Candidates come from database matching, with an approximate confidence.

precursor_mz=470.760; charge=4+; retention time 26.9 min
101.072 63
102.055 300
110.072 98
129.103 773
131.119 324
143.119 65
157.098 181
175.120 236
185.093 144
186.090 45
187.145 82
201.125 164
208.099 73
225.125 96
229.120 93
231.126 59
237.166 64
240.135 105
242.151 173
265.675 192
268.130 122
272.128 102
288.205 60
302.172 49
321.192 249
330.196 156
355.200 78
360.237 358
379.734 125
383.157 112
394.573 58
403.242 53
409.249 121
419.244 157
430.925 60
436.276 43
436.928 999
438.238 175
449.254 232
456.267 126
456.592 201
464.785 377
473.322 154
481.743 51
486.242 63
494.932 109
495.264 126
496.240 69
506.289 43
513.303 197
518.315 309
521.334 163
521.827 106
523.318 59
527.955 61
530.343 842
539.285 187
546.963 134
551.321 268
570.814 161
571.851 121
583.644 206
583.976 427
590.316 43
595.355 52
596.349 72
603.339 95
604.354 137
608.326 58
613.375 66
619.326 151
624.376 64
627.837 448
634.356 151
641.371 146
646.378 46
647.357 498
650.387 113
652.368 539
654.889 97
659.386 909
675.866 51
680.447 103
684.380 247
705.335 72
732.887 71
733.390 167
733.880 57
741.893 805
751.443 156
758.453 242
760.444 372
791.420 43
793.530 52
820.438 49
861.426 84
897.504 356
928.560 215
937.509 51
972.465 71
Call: LQGVDINDKHIEVMIR
Reliability: secure, 99%
Modified residues: none
Intensity explained: 33%
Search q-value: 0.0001
Source protein: DNA-directed RNA polymerase subunit beta' (rpoC, A0A1M6LZ86)
Observed mass: 1879.011 Da
Peaks accounted for: 741.893 (y12 2+); 647.357 (y5); 627.837 (y10 2+); 760.444 (y6); 897.504 (y7); 518.315 (y4); 102.055 (E immonium); 684.380 (y11 2+); 175.120 (y1); 449.254 (y7 2+); 456.592 (y11 3+); 513.303 (y8 2+); 242.151 (b2); 570.814 (y9 2+); 419.244 (y3); 619.326 (y10-NH3 2+); 546.963 (y14 3+); 495.264 (b5-H2O); 494.932 (y12 3+); 272.128 (GVD internal); 110.072 (H immonium); 225.125 (b2-NH3); 732.887 (y12-H2O 2+); 496.240 (b5-NH3); 101.072 (Q immonium); 527.955 (y13 3+); 288.205 (y2); 608.326 (b11-H2O 2+); 675.866 (y11-NH3 2+); 791.420 (y13 2+)

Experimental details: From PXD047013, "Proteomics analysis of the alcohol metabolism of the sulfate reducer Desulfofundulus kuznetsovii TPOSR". The sample was prepared from Desulfofundulus sp. TPOSR. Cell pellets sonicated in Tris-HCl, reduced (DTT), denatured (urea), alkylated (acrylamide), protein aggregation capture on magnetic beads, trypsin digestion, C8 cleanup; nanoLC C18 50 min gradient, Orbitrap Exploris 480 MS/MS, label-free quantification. Sample conditions: strain: TPOSR (DSM 110707); genome: GCF_011393055.1; material: cells; treatment: lactate (20 mM) as electron donor; time: mid-exponential phase. Proteolysis: trypsin. Spectra were recorded on Orbitrap Exploris 480 using HCD fragmentation.